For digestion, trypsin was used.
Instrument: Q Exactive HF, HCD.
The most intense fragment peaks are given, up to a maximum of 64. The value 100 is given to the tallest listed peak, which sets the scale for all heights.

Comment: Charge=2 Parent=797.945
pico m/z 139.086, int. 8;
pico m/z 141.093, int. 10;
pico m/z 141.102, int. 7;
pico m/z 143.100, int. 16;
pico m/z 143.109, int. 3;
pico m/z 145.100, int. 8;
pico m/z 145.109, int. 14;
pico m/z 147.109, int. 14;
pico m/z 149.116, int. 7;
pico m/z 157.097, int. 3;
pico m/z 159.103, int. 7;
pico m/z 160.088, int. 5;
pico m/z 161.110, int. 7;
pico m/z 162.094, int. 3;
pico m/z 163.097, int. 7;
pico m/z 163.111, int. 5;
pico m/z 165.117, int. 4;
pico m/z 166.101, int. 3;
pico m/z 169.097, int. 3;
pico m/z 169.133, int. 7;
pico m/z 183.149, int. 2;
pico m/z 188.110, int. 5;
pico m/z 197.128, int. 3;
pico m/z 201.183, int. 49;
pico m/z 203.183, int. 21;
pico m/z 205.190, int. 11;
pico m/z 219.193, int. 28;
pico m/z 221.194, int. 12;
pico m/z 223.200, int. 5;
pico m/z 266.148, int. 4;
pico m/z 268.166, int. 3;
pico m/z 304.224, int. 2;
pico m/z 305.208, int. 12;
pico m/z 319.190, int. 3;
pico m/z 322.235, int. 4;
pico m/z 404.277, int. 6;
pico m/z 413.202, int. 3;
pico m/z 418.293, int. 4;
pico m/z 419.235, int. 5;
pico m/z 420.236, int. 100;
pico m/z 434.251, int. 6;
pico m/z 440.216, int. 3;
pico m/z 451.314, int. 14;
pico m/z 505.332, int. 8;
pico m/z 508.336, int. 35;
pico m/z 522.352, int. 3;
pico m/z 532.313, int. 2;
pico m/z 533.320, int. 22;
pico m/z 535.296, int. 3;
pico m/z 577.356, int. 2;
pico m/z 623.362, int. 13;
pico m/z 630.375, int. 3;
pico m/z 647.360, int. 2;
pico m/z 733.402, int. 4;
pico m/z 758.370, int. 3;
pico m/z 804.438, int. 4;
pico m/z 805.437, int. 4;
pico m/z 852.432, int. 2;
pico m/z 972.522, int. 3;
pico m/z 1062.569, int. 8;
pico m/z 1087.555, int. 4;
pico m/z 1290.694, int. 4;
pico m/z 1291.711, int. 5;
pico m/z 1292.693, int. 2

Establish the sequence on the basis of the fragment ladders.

Neutral mass 1593.875 Da (precursor m/z 797.945, 2+).

y series, reading in from the C-terminus, initial value water plus a proton (19.018):
y1 451.314: +432.296 = K(+304.21)
y2 508.336: +57.022 = G
y3 623.362: +115.026 = perhaps D
y5 852.432: +229.070 = a gap that may be D + N (this step gives no order)
y7 1062.569: +210.137 = a gap that may be L/I + P (this step gives no order)
Final y -> MH+: 532.31 = a gap that may be D + L/I, or E + V, or M + P, after taking off the terminal +304.21 (this step gives no order)

b series (read from the N-terminus; start 1.007, a proton):
b1 420.236: +419.229 = D with the terminal +304.21
b2 533.320: +113.084 = L/I
b3 630.375: +97.055 = P
b ion 972.522: +342.147 = an unread stretch
b ion 1087.555: +115.033 = perhaps D
From the end of the b ladder to the whole peptide (MH+, less water): 489.32 = a gap that may be G + K(+304.21) (this step gives no order)

Joining the ladders at b 630.375 and y 852.432: 113.08 = L/I

So far the sequence reads (itraq8)-DLPL(229.070 Da)(115.033 Da)GK(itraq8), with masses in place of the unread parts. Any L could be I.

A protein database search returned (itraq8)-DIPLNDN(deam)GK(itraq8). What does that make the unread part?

229.070 = ND (calculated 229.070)
115.033 = N(deam) (calculated 115.027)
Its calculated mass is 1593.882 Da, and the precursor gives 1593.875.

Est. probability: 99%
Peak labels:
305.208  cleaved tag
420.236  b1
451.314  y1
505.332  a2
508.336  y2
533.320  b2
623.362  y3
630.375  b3
852.432  y5
972.522  b6
1062.569  y7
1087.555  b7